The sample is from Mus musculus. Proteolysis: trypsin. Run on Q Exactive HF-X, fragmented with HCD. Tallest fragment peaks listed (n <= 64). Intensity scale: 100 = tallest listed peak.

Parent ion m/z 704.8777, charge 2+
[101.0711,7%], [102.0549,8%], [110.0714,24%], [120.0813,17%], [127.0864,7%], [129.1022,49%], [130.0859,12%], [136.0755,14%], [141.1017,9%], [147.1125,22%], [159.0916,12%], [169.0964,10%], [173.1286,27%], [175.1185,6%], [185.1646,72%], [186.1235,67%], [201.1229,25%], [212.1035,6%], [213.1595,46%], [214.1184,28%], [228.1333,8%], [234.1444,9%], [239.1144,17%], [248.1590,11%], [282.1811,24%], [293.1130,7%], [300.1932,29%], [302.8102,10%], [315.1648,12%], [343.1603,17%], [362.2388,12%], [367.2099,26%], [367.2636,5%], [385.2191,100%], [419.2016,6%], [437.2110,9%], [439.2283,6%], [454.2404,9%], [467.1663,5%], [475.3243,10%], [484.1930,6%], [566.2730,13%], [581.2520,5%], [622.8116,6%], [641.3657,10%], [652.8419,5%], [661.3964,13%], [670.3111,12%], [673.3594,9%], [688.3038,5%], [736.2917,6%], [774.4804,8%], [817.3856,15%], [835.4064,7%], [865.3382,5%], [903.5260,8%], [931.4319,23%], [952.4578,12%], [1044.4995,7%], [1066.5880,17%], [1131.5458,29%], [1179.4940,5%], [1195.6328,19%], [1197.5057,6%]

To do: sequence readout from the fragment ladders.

The precursor, m/z 704.8777 with charge state 2+, has neutral mass 1407.741 Da.

y-ion series, C-terminus onward, starting at 19.018 (water plus a proton):
y1 147.1125: +128.0947 = K
y2 234.1444: +87.0319 = S
y3 362.2388: +128.0944 = K
y4 475.3243: +113.0855 = L/I
y5 661.3964: +186.0721 = W
y6 774.4804: +113.0840 = L/I
y7 903.5260: +129.0456 = E
y8 1066.5880: +163.0620 = Y
y9 1195.6328: +129.0448 = E
From the last y ion to the intact peptide (MH+): 213.12 = tentatively G + R, or N + V, order unknown

b ions: N-terminus first, starting mass one proton (1.007):
b2 214.1184: +213.1111 = tentatively G + R, or N + V, order unknown
b3 343.1603: +129.0419 = E

These steps get as far as <213.1111>EYELWLKSK, leaving the gaps open. L stands for leucine or isoleucine, which have the same mass.

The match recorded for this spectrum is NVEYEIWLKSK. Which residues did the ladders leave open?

The gap of 213.1111 is NV, calculated 213.111.
Peptide mass: 1407.740 Da (calculated).

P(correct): 99%
Matched peaks: y1 (147.1125) | y2 (234.1444) | y3 (362.2388) | y4 (475.3243) | y5 (661.3964) | y6 (774.4804) | y7 (903.5260) | y8 (1066.5880) | y9 (1195.6328) | b2 (214.1184) | b3 (343.1603) | y1-18 (129.1022) | y1-17 (130.0859) | b10-18^2 (622.8116) | a2 (186.1235) | a3 (315.1648) | Imm-E (102.0549) | Imm-Y (136.0755) | Imm-W (159.0916)